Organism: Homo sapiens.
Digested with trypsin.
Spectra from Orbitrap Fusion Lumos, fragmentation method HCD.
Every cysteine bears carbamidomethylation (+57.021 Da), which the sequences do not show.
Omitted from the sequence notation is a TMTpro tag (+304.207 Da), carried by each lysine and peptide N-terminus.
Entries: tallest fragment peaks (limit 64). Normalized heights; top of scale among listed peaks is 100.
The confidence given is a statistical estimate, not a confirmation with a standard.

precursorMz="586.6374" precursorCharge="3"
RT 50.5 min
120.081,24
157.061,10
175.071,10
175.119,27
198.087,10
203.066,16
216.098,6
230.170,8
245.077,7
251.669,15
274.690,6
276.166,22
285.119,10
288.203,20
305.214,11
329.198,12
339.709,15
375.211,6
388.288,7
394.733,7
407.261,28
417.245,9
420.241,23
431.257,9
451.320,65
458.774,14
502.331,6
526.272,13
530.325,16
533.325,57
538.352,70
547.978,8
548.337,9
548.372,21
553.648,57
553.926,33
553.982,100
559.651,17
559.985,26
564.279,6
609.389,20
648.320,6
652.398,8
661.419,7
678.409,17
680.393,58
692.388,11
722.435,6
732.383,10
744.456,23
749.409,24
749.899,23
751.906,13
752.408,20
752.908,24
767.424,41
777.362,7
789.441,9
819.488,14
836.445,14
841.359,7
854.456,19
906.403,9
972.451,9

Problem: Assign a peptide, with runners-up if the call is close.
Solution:
1. DLFSSQS[+79.9663]ASK (99%)

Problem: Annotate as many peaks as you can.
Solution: 451.320 (y1 +K), 538.352 (y2 +S), 609.389 (y3 +A), 420.241 (b1 +D), 533.325 (b2 +L), 680.393 (b3 +F), 767.424 (b4 +S), 854.456 (b5 +S), 678.409 (y4-H3PO4), 339.709 (y4-H3PO4^2), 749.409 (b4-H2O), 836.445 (b5-H2O), 652.398 (a3), 553.982 (precursor-H3PO4^3), 157.061 (internal-SS-H2O), 175.071 (internal-SS), 198.087 (internal-SQ-H2O), 216.098 (internal-SQ), 120.081 (imm. F), 305.214 (cleaved tag)

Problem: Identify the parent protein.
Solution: WASH complex subunit 2A (WASHC2A, Q641Q2), residues 546 to 555.

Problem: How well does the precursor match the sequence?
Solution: Theory gives m/z 586.6371; the error is then +0.6 ppm.

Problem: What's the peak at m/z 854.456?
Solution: It is b5 at m/z 854.456: the first 5 residues (DLFSS), charge 1+.

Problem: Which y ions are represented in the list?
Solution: y1, y2 and y3.